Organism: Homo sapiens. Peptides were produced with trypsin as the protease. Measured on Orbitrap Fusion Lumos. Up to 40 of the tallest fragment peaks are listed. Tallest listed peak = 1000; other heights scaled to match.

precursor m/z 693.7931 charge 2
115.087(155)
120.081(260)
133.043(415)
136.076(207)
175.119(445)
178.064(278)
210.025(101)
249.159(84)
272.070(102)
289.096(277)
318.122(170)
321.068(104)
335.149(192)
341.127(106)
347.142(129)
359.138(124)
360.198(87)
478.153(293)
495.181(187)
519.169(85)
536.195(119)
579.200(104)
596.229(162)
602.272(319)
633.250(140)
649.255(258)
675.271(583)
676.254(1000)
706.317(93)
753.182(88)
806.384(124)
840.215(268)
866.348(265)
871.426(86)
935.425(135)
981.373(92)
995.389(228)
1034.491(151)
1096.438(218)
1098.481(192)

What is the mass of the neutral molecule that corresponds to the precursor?
Result 1385.572 Da; calc: (m/z − 1.00728) × 2.

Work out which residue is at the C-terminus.
R = arginine.

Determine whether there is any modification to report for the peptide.
Yes. What should be reported: carbamidomethylation on C1 and oxidation on M6.

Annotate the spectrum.
- 133.043: a1
- 136.076: imm(Y)
- 175.119: y1
- 272.070: b2-NH3
- 289.096: b2
- 360.198: y3
- 806.384: y7
- 871.426: y8-CH4SO
- 935.425: y8
- 1034.491: y9-CH4SO
- 1098.481: y9

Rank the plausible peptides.
C[Carbamidomethyl]QYEAM[Oxidation]VEANR
Certainty: confident
Alternatives: none

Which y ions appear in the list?
y1, y3, y7, y8 and y9.

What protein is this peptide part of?
Keratin, type I cuticular Ha2 (KRT32, Q14532), residues 270 to 280.